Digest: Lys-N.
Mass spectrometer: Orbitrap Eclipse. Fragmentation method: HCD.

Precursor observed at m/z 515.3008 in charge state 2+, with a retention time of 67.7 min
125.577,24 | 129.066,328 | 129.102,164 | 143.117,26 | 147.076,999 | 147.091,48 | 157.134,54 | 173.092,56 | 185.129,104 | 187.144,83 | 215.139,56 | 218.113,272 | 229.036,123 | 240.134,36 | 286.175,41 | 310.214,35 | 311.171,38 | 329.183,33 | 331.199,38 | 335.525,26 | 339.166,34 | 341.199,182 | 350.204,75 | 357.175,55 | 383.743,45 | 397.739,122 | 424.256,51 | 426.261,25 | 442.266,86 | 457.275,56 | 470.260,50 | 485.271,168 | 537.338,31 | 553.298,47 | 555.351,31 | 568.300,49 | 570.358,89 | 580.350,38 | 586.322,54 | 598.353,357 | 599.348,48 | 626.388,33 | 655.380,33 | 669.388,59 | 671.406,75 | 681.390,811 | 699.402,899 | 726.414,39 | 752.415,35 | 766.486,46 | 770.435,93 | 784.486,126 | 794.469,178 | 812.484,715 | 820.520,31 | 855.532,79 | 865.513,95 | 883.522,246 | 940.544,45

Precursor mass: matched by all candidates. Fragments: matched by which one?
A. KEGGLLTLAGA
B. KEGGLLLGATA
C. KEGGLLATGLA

Which one? A, KEGGLLTLAGA.

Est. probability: 0.99
Fragment matches:
mz,ion
129.07,y2-H2O
147.08,y2
157.13,int. LA-CO
185.13,int. LA
187.14,int. LT-CO
215.14,int. LT
218.11,y3
240.13,b2-H2O
286.18,int. TLA
331.20,y4
341.20,b7-H2O++
350.20,b7++
357.18,int. EGGL
397.74,b8-H2O++
442.27,b9++
457.28,a5
485.27,b5
570.36,a6
598.35,b6
671.41,a7
681.39,b7-H2O
699.40,b7
784.49,a8
794.47,b8-H2O
812.48,b8
855.53,a9
865.51,b9-H2O
883.52,b9
940.54,b10